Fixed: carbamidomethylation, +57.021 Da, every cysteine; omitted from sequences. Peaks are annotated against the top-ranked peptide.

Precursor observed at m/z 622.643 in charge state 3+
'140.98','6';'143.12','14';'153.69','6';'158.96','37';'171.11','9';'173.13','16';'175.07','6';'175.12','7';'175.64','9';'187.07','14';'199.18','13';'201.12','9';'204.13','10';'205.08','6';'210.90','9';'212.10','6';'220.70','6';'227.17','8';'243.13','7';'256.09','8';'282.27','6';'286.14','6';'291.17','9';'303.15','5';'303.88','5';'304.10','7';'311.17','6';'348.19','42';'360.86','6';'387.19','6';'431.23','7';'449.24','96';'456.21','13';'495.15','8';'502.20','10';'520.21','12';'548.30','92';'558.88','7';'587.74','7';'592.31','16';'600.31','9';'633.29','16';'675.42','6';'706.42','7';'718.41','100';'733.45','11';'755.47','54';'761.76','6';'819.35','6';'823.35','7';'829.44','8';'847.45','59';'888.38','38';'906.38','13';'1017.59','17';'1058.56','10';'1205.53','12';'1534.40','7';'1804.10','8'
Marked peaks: 204.13 -> y2 +GK, 291.17 -> y3 +S, 348.19 -> y4 +G, 449.24 -> y5 +T, 548.30 -> y6 +V, 718.41 -> y8 +GI, 847.45 -> y9 +E, 171.11 -> b2 +LG, 286.14 -> b3 +D, 520.21 -> b5 +SM(+15.99), 633.29 -> b6 +I, 819.35 -> b8 +GE, 906.38 -> b9 +S, 1205.53 -> b12 +LEG, 431.23 -> y5-H2O, 829.44 -> y9-H2O, 456.21 -> b5-CH4SO, 502.20 -> b5-H2O, 888.38 -> b9-H2O, 143.12 -> a2, 173.13 -> internal-SL-CO, 187.07 -> internal-GE, 201.12 -> internal-SL, 243.13 -> internal-LE
Peptide call: LGDSM(+15.99)IGESLEGIVTGSGK (prob. 99%)
Modified residues: oxidation on M5
Calculated monoisotopic mass: 1864.9088 Da
Share of listed intensity explained: 64%
Backbone bonds with an ion: 14 of 18
Source protein: Late embryogenesis abundant protein LEA-2 subgroup domain-containing protein (NCAV_0062, A0A2K5ANQ2)
Taxon: Candidatus Nitrosocaldus
Neutral mass: 1864.907 Da
Stretches of unproven order: L1-G2, S4-M5, G7-E8, G18-K19

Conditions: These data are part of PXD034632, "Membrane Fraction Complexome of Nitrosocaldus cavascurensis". This one is from Candidatus Nitrosocaldus cavascurensis. The sample: material: cell membrane fraction; medium: freshwater medium with 1 mM ammonium chloride and 1 mM pyruvate; setting: bioreactor batch culture at 68 °C, pH 7.0; extract: n-dodecyl-beta-D-maltoside solubilized membrane proteins, blue-native PAGE gel bands. Proteins were subjected to digestion with trypsin. Data acquired on Q Exactive HF. Fragments with a clear isotope pattern were recalculated as singly charged ions.